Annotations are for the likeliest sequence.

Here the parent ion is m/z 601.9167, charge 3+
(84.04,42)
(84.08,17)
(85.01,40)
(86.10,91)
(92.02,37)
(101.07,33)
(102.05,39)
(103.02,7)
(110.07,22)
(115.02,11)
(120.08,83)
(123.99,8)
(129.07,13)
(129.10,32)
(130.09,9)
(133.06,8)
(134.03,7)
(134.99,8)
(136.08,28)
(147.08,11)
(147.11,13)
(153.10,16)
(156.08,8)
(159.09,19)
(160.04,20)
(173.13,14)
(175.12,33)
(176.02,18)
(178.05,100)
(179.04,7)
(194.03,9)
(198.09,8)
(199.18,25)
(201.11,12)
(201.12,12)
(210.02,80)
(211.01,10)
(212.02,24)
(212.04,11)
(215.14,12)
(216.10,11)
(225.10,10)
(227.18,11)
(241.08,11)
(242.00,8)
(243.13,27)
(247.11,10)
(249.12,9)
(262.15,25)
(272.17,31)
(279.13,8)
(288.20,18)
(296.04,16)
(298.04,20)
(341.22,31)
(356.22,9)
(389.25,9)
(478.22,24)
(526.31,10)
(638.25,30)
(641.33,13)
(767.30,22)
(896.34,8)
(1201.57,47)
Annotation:
86.10	immonium L/I
120.08	immonium F
84.04	immonium E-H2O
102.05	immonium E
175.12	y1
101.07	immonium Q
638.25	y5
262.15	y2
478.22	y4
767.30	y6
147.08	a2
896.34	y7
Candidate: SSQSLEEFEEC(+57.02)SESR 0.90
PTMs: carbamidomethylation on C11; Formula: C71H110N20O33S; Precursor error: +1.0 ppm; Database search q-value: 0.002; Taxon: Mus musculus; Precursor neutral mass: 1802.728 Da; Order not shown by the fragments: S1-F8, S12-E13

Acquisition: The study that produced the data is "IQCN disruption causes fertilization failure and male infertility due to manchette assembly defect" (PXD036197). The material is from Mus musculus. For digestion, trypsin was used. Instrument | Q Exactive HF. Fragments with a clear isotope pattern were recalculated as singly charged ions.